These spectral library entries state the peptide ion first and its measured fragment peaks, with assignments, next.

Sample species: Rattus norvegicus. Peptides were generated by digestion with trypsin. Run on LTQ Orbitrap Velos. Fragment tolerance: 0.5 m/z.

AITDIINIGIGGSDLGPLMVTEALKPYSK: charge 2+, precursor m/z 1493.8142
[
| 458.06 | 10 |;
| 726.30 | 10 |;
| 735.42 | 18 | "y(6)";
| 741.42 | 9 | "b(7)";
| 806.41 | 21 | "y(7)";
| 922.50 | 11 |;
| 935.49 | 11 | "y(8)";
| 1011.66 | 13 |;
| 1036.68 | 21 | "y(9)";
| 1040.65 | 12 |;
| 1070.58 | 15 |;
| 1154.09 | 32 |;
| 1183.19 | 12 |;
| 1200.62 | 10 |;
| 1215.34 | 12 |;
| 1266.65 | 12 | "y(11)";
| 1284.18 | 13 |;
| 1293.93 | 9 | "y(25)^2+";
| 1339.24 | 13 |;
| 1401.72 | 32 | "y(27)^2+";
| 1404.37 | 12 |;
| 1453.82 | 12 | "b(15)";
| 1459.00 | 11 |;
| 1469.61 | 9 |;
| 1475.99 | 10 |;
| 1476.75 | 22 | "y(13)";
| 1504.92 | 9 |;
| 1512.87 | 10 |;
| 1533.74 | 37 | "y(14)";
| 1646.75 | 52 | "y(15)";
| 1743.92 | 15 | "y(16)-18";
| 1748.75 | 12 |;
| 1848.86 | 21 | "y(17)";
| 1849.55 | 17 |;
| 1899.94 | 19 |;
| 1905.51 | 19 |;
| 1924.29 | 22 |;
| 1962.82 | 100 | "y(19)";
| 1964.81 | 27 |;
| 1976.01 | 9 |
]
Confidence: 99%

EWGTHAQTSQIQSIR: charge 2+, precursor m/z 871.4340
[
| 375.22 | 5 | "y(3)";
| 503.27 | 8 | "y(4)";
| 565.24 | 2 |;
| 593.23 | 7 | "b(5)-18";
| 611.27 | 3 | "b(5)";
| 616.35 | 6 | "y(5)";
| 634.96 | 9 | "y(11)^2+";
| 664.25 | 8 | "b(6)-18";
| 682.28 | 6 | "b(6)";
| 685.50 | 3 | "y(12)^2+";
| 714.03 | 12 | "y(13)^2+";
| 744.44 | 4 | "y(6)";
| 792.29 | 7 | "b(7)-18";
| 793.44 | 3 |;
| 807.06 | 12 | "y(14)^2+";
| 810.32 | 5 | "b(7)";
| 831.53 | 13 | "y(7)";
| 832.49 | 3 | "y(7) M+1";
| 840.72 | 4 |;
| 844.66 | 4 |;
| 853.70 | 38 |;
| 854.43 | 8 |;
| 862.59 | 100 | "precursor-18^2+";
| 893.39 | 3 | "b(8)-18";
| 932.49 | 14 | "y(8)";
| 933.49 | 6 | "y(8) M+1";
| 1060.56 | 17 | "y(9)";
| 1061.54 | 7 | "y(9) M+1";
| 1108.44 | 3 | "b(10)-18";
| 1131.60 | 18 | "y(10)";
| 1132.59 | 9 | "y(10) M+1";
| 1221.52 | 4 | "b(11)-18";
| 1222.54 | 3 |;
| 1239.46 | 3 | "b(11)";
| 1268.52 | 4 | "y(11)";
| 1269.65 | 2 | "y(11) M+1";
| 1349.37 | 4 |;
| 1350.49 | 2 |;
| 1549.36 | 5 |;
| 1550.27 | 3 |
]
Confidence: 99%